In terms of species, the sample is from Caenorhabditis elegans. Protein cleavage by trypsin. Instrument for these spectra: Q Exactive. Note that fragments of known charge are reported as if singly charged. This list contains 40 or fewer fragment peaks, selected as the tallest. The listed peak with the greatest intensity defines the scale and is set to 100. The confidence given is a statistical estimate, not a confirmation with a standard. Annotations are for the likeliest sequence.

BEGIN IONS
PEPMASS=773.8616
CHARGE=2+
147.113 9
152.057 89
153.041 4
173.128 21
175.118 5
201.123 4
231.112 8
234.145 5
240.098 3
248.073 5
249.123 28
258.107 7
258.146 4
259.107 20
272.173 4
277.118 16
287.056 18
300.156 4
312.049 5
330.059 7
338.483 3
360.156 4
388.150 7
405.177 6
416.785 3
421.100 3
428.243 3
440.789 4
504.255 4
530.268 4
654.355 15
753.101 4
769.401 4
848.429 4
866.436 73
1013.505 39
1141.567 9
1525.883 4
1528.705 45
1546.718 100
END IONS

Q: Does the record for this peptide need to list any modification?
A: No, none.

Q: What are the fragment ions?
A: y1 +K = 147.113 | y2 +S = 234.145 | y5 +RYT = 654.355 | y7 +PD = 866.436 | y8 +F = 1013.505 | y9 +Q = 1141.567 | b2 +EF = 277.118 | y7-H2O = 848.429 | b2-H2O = 259.107 | b3-H2O = 388.150 | a2 = 249.123 | precursor = 1546.718 | int(FPD) = 360.156 | int(FEQ) = 405.177

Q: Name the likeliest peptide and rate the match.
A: EFEQFPDRYTSK (confidence 0.99)